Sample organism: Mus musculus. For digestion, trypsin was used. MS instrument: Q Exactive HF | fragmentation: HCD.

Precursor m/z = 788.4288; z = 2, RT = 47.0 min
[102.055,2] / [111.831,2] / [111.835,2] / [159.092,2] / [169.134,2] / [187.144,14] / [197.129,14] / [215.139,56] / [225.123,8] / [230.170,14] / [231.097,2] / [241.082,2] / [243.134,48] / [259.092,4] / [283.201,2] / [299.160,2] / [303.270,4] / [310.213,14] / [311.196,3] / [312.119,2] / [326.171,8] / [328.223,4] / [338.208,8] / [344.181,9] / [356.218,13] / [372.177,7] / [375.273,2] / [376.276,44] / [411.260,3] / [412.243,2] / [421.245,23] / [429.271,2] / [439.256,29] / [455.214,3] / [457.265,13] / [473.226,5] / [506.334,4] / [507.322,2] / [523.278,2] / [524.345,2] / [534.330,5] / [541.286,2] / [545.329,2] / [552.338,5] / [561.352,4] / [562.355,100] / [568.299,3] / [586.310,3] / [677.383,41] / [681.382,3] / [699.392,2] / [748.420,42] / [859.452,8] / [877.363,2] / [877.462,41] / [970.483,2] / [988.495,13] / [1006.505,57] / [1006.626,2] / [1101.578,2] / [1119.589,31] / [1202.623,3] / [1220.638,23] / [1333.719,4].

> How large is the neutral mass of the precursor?
The value is 1574.843 Da, the product of (m/z − 1.00728) and 2.

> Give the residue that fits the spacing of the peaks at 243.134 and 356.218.
The gap is 113.084, which matches leucine or isoleucine (L/I), residue mass 113.084.

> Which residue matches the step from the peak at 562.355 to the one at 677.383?
Gap 115.028: aspartate (D), residue mass 115.027.

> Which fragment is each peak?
{"a1": 102.055, "Imm-W": 159.092, "a2": 215.139, "b2-H2O": 225.123, "whole tag": 230.170, "EE-CO internal": 231.097, "EE-H2O internal": 241.082, "b2": 243.134, "EE internal": 259.092, "TLE-H2O internal": 326.171, "a3": 328.223, "b3-H2O": 338.208, "TLE internal": 344.181, "b3": 356.218, "LEE internal": 372.177, "y1": 376.276, "a4": 429.271, "b4-H2O": 439.256, "b4": 457.265, "TLEE internal": 473.226, "y2-NH3": 545.329, "b5-H2O": 552.338, "y2": 562.355, "y3": 677.383, "b6-H2O": 681.382, "b6": 699.392, "y4": 748.420, "y5-H2O": 859.452, "y5": 877.462, "y6-H2O": 988.495, "y6": 1006.505, "y7-H2O": 1101.578, "y7": 1119.589, "y8-H2O": 1202.623, "y8": 1220.638, "y9": 1333.719}

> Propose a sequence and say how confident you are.
ELLTLEEADWK(tmt)
ID confidence: high

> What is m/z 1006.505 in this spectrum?
m/z 1006.505 = y6; the last 6 residues (EEADWK), charge 1+.

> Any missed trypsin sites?
No missed cleavages.

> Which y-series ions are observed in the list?
y1, y2, y3, y4, y5, y6, y7, y8 and y9.

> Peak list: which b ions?
b2, b3, b4 and b6.